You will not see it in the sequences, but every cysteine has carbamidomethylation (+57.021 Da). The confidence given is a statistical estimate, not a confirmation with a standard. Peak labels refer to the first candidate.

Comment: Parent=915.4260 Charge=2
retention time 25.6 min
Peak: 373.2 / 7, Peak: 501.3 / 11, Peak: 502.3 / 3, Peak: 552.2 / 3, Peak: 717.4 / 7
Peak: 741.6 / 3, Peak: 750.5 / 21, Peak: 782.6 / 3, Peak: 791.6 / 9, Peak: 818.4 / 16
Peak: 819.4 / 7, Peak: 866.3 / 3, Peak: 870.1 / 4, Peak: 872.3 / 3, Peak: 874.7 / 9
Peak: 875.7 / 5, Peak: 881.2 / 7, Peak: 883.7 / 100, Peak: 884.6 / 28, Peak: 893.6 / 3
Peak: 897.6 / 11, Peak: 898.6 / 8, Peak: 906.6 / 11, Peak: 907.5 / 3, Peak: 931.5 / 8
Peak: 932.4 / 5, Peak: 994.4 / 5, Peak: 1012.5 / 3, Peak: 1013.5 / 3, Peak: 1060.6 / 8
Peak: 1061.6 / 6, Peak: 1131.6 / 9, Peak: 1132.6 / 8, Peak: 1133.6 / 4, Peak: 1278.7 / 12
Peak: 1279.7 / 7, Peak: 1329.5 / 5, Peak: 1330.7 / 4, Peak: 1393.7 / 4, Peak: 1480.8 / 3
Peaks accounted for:
mz,ion
373.2,y3
501.3,y4
502.3,y4 M+1
552.2,b5
717.4,y6
782.6,y14-H2O++
791.6,y14++
818.4,y7
819.4,y7 M+1
906.6,prec-H2O++
931.5,y8
932.4,y8 M+1
994.4,b9-H2O
1012.5,b9
1060.6,y9
1061.6,y9 M+1
1131.6,y10
1132.6,y10 M+1
1278.7,y11
1279.7,y11 M+1
1329.5,b12
1330.7,b12 M+1
1393.7,y12
1480.8,y13
Leading candidate: M[+15.9949]TTSDFAEITTDKPEK - confident, 99%
PTMs: oxidation on M1; Chemical formula: C77H124N18O31S; Precursor mass error: -1.4 ppm; Matched intensity: 43%; Source protein: Large ribosomal subunit protein uL2 (rplB, P42919); Species: Bacillus subtilis; Observed mass: 1828.837 Da; Specificity: one end was not made by the enzyme

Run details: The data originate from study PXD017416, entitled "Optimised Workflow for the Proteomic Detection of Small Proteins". Biological source: Bacillus subtilis subsp. subtilis str. 168. Experimental condition: strain: 168 trp+; material: cells (intracellular proteins); extract: Lys-C digest; method: LTQ Orbitrap Elite, CID. Fragment ions were generated by CID. MS2 resolution: low (0.5 m/z tolerance).